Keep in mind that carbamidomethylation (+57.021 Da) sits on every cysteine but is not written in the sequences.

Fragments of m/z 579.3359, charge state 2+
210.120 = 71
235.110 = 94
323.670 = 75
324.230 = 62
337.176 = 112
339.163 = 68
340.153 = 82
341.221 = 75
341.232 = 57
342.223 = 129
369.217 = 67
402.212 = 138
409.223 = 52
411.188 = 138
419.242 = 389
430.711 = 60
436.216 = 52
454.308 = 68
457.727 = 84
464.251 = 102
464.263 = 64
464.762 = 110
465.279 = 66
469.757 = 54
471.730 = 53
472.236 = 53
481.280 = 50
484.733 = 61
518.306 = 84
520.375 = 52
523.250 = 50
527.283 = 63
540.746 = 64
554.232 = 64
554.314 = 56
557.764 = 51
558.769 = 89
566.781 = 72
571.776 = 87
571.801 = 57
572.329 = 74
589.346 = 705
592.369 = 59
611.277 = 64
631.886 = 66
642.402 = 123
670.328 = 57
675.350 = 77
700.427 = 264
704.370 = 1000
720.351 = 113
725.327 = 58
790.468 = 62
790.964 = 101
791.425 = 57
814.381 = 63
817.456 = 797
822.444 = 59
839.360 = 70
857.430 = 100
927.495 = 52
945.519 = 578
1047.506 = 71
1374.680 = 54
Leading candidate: IVQIDAVPFR
Confidence: very strong, 99%
Modifications: none; Chemical formula: C54H88N14O14; Precursor mass error: -2.8 ppm; Matched intensity: 51%
Peak identities: 341.221 b3, 402.212 y3-NH3, 419.242 y3, 454.308 b4, 464.251 y8-H2O 2+, 518.306 y4, 572.329 y5-NH3, 589.346 y5, 704.370 y6, 817.456 y7, 927.495 y8-H2O, 945.519 y8

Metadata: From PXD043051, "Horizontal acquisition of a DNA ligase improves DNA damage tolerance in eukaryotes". Species of origin: Adineta vaga. Digestion of the proteins employed trypsin. Instrument for these spectra: timsTOF Pro.